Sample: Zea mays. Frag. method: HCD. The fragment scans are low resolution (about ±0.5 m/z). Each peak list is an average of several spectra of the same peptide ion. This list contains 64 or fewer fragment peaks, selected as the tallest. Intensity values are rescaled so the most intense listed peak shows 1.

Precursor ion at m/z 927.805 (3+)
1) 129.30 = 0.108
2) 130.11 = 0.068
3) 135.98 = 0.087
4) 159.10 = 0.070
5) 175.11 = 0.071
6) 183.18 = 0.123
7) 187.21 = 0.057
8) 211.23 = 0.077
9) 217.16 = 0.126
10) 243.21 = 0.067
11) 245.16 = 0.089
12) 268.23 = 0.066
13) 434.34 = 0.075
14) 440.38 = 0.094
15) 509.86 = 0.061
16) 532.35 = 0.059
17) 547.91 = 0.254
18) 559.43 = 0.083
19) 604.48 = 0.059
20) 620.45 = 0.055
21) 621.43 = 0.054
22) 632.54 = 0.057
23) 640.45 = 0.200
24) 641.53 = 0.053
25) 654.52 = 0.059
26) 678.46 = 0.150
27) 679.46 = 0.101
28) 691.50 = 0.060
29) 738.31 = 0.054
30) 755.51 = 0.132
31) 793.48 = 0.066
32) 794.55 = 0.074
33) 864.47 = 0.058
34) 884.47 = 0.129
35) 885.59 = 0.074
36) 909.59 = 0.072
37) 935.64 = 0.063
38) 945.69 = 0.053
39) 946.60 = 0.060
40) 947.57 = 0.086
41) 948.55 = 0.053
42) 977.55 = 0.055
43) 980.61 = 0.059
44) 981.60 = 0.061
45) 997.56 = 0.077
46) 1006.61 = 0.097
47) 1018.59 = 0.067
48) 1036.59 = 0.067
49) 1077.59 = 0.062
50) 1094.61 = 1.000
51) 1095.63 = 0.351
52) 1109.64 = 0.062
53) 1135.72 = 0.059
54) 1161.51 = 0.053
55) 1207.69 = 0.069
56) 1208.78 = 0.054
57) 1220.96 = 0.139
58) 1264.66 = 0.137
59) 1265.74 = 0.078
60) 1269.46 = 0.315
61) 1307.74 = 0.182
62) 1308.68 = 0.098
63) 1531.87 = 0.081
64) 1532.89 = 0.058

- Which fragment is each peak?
  175.11: y1 +R, 440.38: y4 +GHA, 640.45: y6 +AE, 755.51: y7 +D, 884.47: y8 +E, 997.56: y9 +L, 1094.61: y10 +P, 547.91: y10++, 1207.69: y11 +L, 604.48: y11++, 1264.66: y12 +G, 1531.87: y15 +GPL, 1220.96: y24++, 1269.46: y25++ +P, 245.16: b2 +FP, 678.46: b7, 935.64: b9 +WA, 1036.59: b10 +T, 1135.72: b11 +V, 1307.74: b13 +DG, 654.52: b13++, 980.61: y9-NH3, 1077.59: y10-NH3, 1018.59: b10-H2O, 217.16: a2, 159.10: imm W, 641.53: y6 13C, 885.59: y8 13C, 1095.63: y10 13C, 1208.78: y11 13C, 1265.74: y12 13C, 1308.68: b13 13C, 1532.89: y15 13C

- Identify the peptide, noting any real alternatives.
  FPPPPAAWATVDGPLGLPLEDAEGHAR, secure, 99%

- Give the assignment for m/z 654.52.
  Ion b13++ is the peak at m/z 654.52: the first 13 residues (FPPPPAAWATVDG), charge 2+.

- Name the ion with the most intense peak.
  Assignment for m/z 1094.61: y10, i.e. the last 10 residues (PLEDAEGHAR), charge 1+.

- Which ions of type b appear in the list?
  b2, b7, b9, b10, b11 and b13.